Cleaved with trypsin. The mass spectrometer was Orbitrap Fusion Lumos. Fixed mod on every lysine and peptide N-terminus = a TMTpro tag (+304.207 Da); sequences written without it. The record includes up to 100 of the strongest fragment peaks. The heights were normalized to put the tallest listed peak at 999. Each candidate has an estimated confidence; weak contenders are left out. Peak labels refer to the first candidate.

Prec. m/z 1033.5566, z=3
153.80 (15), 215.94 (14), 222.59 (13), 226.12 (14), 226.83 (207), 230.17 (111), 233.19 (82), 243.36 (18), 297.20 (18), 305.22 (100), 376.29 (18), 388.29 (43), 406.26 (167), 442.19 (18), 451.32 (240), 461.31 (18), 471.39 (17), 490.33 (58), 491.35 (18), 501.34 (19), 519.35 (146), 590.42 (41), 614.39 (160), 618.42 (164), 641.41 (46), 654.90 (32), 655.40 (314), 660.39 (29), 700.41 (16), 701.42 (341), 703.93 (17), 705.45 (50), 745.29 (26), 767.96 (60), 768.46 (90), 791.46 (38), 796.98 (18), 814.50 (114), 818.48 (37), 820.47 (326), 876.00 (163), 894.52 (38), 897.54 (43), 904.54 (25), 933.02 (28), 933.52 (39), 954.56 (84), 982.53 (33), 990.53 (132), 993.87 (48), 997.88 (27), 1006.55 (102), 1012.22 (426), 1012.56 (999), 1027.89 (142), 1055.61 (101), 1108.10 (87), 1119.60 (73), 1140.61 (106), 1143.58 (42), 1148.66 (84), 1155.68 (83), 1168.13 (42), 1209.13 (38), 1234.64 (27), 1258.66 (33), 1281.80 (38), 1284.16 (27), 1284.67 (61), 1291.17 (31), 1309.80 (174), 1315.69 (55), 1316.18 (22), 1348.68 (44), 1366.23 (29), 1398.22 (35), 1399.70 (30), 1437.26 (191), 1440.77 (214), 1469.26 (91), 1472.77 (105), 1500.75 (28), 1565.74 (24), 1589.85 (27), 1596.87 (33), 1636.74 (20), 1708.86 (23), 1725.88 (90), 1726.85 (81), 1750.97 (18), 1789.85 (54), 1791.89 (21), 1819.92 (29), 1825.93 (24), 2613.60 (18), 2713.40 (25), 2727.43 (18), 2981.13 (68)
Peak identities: 451.32 y1 +K, 614.39 y2 +Y, 701.42 y3 +S, 814.50 y4 +I, 1119.60 y7 +TGM[Oxidation], 1234.64 y8 +D, 1348.68 y9 +N, 1789.85 y13, 406.26 b1 +T, 519.35 b2 +I, 618.42 b3 +V, 705.45 b4 +S, 820.47 b5 +D, 1309.80 b7 +GK, 655.40 b7²⁺, 703.93 b8²⁺ +P, 767.96 b9²⁺ +Q, 818.48 b10²⁺ +T, 1750.97 b11 +D, 876.00 b11²⁺, 933.02 b12²⁺ +N, 990.53 b13²⁺ +D, 897.54 y5-CH4SO, 954.56 y6-CH4SO, 1055.61 y7-CH4SO, 1284.67 y9-CH4SO, 1399.70 y10-CH4SO, 1500.75 y11-CH4SO, 501.34 b2-H2O, 491.35 a2, 590.42 a3, 1281.80 a7, 1012.22 prec-CH4SO³⁺, 1027.89 prec-NH3³⁺, 442.19 int PQTD, 305.22 whole tag, 768.46 b9²⁺ M+1, 933.52 b12²⁺ M+1, 1012.56 prec-CH4SO³⁺ M+1
Matches: {"TIVSDGKPQTDNDTGM[Oxidation]ISYK": "99%"}
Elemental formula: C115[13C]21H223N27[15N]6O45S; Intensity explained: 64%; Bonds covered: 16 of 19; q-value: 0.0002; Neutral mass: 3097.648 Da; Order not shown by the fragments: G6-K7, T14-M16